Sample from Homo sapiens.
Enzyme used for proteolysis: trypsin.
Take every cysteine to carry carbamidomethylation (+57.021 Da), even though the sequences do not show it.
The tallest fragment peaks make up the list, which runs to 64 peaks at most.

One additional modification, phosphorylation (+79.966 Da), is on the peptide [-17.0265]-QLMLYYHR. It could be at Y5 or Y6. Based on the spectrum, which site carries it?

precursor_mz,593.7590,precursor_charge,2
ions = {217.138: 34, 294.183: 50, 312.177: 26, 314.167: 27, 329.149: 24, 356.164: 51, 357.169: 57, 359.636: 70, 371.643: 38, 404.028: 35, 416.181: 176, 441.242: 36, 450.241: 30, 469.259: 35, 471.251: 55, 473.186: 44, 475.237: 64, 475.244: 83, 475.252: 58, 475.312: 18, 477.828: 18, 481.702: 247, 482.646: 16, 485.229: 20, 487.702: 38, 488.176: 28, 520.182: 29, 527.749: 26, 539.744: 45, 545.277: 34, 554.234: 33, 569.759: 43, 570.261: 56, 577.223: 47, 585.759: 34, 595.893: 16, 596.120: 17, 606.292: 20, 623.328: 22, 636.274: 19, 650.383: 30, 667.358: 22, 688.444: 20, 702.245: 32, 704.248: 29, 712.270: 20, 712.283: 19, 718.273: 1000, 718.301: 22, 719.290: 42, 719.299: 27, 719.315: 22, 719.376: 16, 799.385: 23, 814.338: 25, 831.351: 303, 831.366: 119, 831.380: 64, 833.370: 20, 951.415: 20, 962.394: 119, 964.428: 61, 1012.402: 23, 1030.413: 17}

The modification sits at Y5, so the peptide is [-17.0265]-QLMLY[+79.9663]YHR. The observation of y3 at 475.244 and b5 at 712.283 is consistent with Y5 and inconsistent with Y6.

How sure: strong
Ions assigned: y4 at 718.27; y5 at 831.35; y6^2 at 481.70; y5^2 at 416.18; y6 at 962.39; y3 at 475.24; y4^2 at 359.64; b3 at 356.16; y6-NH3^2 at 473.19; int LY[+79.9663]Y at 520.18; y2 at 312.18; y5-NH3 at 814.34; b7 at 1012.40; b5 at 712.28